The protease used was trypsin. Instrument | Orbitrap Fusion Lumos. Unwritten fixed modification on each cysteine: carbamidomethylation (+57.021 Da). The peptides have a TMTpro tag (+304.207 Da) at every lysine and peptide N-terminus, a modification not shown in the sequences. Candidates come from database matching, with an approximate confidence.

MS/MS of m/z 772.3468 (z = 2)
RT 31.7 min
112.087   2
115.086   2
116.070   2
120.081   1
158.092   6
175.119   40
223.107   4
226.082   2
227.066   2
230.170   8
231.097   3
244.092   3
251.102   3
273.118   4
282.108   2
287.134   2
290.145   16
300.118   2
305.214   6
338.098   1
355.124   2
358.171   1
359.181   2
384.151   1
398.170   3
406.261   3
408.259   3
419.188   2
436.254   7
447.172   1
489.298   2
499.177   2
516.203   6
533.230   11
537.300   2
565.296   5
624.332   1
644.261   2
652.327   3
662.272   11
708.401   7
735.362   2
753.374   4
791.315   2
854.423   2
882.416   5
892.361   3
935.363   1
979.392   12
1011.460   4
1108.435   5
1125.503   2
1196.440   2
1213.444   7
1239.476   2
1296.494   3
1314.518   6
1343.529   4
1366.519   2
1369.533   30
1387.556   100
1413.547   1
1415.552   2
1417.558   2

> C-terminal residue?
Arginine, symbol R.

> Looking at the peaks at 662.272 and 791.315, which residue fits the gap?
The difference is 129.043, which corresponds to glutamate (E), residue mass 129.043.

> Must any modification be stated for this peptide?
No, none to report.

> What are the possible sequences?
MESTEENEDR
Certainty: 99%

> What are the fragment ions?
m/z 112.087: imm(R-NH3)
m/z 158.092: y1-NH3
m/z 175.119: y1
m/z 226.082: int EN-H2O
m/z 231.097: int TE
m/z 244.092: int EN
m/z 273.118: y2-NH3
m/z 290.145: y2
m/z 305.214: intact tag
m/z 408.259: a1
m/z 419.188: y3
m/z 436.254: b1
m/z 447.172: int ESTE
m/z 516.203: y4-NH3
m/z 533.230: y4
m/z 537.300: a2
m/z 565.296: b2
m/z 624.332: a3
m/z 644.261: y5-H2O
m/z 652.327: b3
m/z 662.272: y5
m/z 735.362: b4-H2O
m/z 753.374: b4
m/z 791.315: y6
m/z 854.423: a5
m/z 882.416: b5
m/z 892.361: y7
m/z 979.392: y8
m/z 1011.460: b6
m/z 1108.435: y9
m/z 1125.503: b7